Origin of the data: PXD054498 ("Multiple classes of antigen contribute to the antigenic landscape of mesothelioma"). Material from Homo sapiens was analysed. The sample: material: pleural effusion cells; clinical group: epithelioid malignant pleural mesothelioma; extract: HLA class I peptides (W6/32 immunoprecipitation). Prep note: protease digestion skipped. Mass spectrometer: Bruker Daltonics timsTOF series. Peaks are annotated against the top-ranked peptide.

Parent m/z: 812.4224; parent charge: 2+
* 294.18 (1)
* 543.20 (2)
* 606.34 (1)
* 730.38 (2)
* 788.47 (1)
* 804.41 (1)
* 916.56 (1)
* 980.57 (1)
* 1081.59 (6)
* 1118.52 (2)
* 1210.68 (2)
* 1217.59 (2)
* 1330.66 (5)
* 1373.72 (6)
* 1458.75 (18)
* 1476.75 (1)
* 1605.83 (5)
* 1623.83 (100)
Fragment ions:
1623.83 p
1458.75 b12
1373.72 y11
1330.66 b11
1210.68 y10
1217.59 b10
1118.52 b9
543.20 b4
980.57 y8
294.18 y2
Possible identities:
1. SYYETSKMKVLKF - near certain
Formula: C76H118N16O21S
Calculated mass: 1622.8378 Da
Share of listed intensity explained: 88%
Cleavages seen: 8 of 12
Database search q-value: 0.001
From protein: Melanoma-associated antigen D2 (MAGED2, Q9UNF1)
Organism: Homo sapiens
Observed mass: 1622.830 Da
Stretches of unproven order: S1-Y2, S6-K9